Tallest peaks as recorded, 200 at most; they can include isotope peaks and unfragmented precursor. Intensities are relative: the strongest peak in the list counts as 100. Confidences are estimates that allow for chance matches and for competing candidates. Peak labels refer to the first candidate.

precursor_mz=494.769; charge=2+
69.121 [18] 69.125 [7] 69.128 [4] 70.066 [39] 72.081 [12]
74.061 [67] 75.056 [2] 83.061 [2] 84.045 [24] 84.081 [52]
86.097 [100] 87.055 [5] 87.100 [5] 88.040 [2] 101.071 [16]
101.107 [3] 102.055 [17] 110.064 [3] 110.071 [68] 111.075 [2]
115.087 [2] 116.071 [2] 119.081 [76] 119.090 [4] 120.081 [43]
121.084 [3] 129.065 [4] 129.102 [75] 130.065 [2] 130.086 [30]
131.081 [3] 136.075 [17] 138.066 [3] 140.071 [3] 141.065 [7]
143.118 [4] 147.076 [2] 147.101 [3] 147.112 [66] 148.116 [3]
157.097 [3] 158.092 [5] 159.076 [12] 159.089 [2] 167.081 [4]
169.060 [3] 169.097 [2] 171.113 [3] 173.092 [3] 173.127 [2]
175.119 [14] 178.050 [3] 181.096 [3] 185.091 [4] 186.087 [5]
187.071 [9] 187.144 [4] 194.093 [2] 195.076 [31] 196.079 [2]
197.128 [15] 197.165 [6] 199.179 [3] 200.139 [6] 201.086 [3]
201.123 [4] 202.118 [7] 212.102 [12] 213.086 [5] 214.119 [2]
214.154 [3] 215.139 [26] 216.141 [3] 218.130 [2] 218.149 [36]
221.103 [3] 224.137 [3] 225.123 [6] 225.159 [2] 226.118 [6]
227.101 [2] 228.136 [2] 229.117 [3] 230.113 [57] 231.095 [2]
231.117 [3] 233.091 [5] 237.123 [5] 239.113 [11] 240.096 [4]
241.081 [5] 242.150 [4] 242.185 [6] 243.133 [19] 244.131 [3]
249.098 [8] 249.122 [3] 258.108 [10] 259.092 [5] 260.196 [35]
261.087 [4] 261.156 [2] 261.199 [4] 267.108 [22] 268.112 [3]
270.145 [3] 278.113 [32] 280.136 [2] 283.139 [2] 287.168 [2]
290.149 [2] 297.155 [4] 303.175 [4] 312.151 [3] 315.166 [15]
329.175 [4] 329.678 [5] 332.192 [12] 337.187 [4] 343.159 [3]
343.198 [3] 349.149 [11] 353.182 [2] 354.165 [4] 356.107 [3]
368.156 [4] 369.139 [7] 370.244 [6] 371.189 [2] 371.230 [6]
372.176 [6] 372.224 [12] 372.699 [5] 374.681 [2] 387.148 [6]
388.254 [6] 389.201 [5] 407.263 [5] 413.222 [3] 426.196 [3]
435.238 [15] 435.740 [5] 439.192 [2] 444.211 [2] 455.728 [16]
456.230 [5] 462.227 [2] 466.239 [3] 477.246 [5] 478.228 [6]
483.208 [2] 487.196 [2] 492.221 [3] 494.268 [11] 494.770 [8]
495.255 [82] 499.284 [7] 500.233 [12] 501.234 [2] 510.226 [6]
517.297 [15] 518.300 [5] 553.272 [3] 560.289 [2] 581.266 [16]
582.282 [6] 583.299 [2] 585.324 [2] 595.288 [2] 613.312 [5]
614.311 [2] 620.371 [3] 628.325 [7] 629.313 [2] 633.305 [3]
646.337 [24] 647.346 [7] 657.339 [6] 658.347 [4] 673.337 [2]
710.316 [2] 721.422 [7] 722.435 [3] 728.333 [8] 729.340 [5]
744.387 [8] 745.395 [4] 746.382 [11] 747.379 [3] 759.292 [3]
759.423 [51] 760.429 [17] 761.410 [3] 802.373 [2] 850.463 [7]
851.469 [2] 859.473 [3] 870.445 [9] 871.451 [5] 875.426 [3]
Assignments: 147.112 y1 | 260.196 y2 | 388.254 y3 | 517.297 y4 | 646.337 y5 | 759.423 y6 | 230.113 b2 | 343.198 b3 | 129.102 y1-H2O | 130.086 y1-NH3 | 242.185 y2-H2O | 370.244 y3-H2O | 371.230 y3-NH3 | 499.284 y4-H2O | 628.325 y5-H2O | 629.313 y5-NH3 | 435.238 y7-H2O 2+ | 212.102 b2-H2O | 213.086 b2-NH3 | 74.061 a1 | 202.118 a2 | 494.770 parent 2+ | 353.182 internal QLE-H2O | 354.165 internal LEE-H2O | 369.139 internal EEQ-H2O | 371.189 internal QLE | 372.176 internal LEE | 387.148 internal EEQ | 500.233 internal QLEE | 84.045 immonium E-H2O | 84.081 immonium K-NH3 | 86.097 immonium L/I | 101.071 immonium Q | 101.107 immonium K | 102.055 immonium E | 87.100 immonium L/I isotope | 148.116 y1 isotope | 231.117 b2 isotope | 261.199 y2 isotope | 435.740 y7-H2O 2+ isotope | 501.234 internal QLEE isotope | 518.300 y4 isotope | 647.346 y5 isotope | 760.429 y6 isotope
Sequence: TQLEEQLK (confident)
Theoretical neutral mass: 987.5237 Da
Bonds covered: 6 of 7
Protein match: GrpE protein homolog (grpel1, Q32PS5)
Location: 65-72
Protein's organism: Danio rerio
Stretches of unproven order: T1-Q2

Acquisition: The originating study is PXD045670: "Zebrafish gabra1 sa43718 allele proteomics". This sample is of Danio rerio origin. Sample conditions: material: whole brain homogenate. Proteins were subjected to digestion with trypsin. Data were collected on Q Exactive.